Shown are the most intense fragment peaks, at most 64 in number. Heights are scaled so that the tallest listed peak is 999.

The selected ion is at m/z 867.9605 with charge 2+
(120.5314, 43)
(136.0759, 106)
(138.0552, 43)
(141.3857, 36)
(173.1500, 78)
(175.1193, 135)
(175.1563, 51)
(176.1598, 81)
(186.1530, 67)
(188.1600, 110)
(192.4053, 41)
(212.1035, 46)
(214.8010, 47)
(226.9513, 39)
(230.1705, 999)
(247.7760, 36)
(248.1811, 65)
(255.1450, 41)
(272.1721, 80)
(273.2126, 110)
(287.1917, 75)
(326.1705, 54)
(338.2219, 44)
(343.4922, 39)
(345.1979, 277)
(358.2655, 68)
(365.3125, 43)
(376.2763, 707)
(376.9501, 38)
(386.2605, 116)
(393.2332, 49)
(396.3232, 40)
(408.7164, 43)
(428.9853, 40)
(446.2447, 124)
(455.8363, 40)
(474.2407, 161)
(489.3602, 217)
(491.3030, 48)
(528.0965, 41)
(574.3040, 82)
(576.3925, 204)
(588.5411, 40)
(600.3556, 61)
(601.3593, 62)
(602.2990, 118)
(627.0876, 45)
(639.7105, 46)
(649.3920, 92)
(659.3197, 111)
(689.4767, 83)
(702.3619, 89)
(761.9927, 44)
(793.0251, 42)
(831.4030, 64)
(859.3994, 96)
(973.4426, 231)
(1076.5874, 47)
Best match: (+229.16)-DEQGAENLC(+57.02)IK(+229.16), almost certain
Elemental formula: C67[13C]8H125N17[15N]2O25S | Mass error: +2.3 ppm | Residues whose order the peaks leave open: A5-E6
Explained peaks: {"y1": 376.2763, "y2": 489.3602, "y3": 649.3920, "b1": 345.1979, "b2": 474.2407, "b3": 602.2990, "b4": 659.3197, "b6": 859.3994, "b7": 973.4426, "y1-H2O": 358.2655, "a2": 446.2447, "a3": 574.3040, "a6": 831.4030, "tag ion": 230.1705}

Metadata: The sample under study is from Mus musculus. Recorded for this sample: material: spinal cord, Triton X-100 insoluble fraction; extract: 0.5% Triton X-100 insoluble fraction. Protease for the digest: trypsin. The data come from Orbitrap Fusion Lumos.